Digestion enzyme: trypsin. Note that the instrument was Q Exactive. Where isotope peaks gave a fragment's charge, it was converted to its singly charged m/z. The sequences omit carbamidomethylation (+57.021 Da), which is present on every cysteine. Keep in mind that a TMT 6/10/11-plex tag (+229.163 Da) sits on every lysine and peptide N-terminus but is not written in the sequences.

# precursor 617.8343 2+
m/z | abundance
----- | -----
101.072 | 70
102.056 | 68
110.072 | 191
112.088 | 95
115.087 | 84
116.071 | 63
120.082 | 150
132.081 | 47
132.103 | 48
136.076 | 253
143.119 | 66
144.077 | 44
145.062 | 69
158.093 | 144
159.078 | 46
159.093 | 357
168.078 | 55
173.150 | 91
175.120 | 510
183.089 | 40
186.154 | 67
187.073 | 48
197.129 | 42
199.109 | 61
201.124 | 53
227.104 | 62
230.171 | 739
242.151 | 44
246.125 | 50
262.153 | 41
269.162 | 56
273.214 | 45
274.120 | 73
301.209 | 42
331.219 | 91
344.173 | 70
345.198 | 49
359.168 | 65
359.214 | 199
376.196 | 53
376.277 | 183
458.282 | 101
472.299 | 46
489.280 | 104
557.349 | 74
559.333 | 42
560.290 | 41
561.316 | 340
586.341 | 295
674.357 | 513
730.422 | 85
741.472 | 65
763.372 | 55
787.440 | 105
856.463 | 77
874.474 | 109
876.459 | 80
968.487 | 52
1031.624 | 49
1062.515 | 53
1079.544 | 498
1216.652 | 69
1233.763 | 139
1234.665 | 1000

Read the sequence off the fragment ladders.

The precursor m/z of 617.8343 at charge 2+ translates to a neutral mass of 1233.654 Da.

The y ions, taken from the C-terminus, build up from water plus a proton (19.018):
y1 175.120: +156.102 = R
y 561.316: +386.196 = a gap, left open
y 763.372: +202.056 = a gap that fits D + S (order open)
y 876.459: +113.087 = L/I
Step from the final y ion to the whole peptide (MH+): 358.20 = E with the terminal +229.16

b series from the N-terminal end, starting value H+ (1.007):
b1 359.214: +358.207 = E with the terminal +229.16
b2 472.299: +113.085 = L/I
b3 559.333: +87.034 = S
b4 674.357: +115.024 = D
b5 787.440: +113.083 = L/I
b6 874.474: +87.034 = S
Taking water and the last b ion from MH+ leaves 342.18 = a gap that fits R + W (order open)

Joining the ladders at b 874.474 and y 175.120: 186.07 = W

The peptide EISDISWR is the match, with a theoretical mass of 1233.656 Da. The steps do not tell L from I, so the letters chosen there are not shown by the ladders.

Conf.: confident, 99%
Fragment matches: 175.12 y1; 561.32 y4; 763.37 y6; 876.46 y7; 359.21 b1; 472.30 b2; 559.33 b3; 674.36 b4; 787.44 b5; 874.47 b6; 158.09 y1-NH3; 344.17 y2-NH3; 856.46 b6-H2O; 331.22 a1; 1234.67 prec; 102.06 imm E; 112.09 imm R-NH3; 159.09 imm W; 230.17 intact tag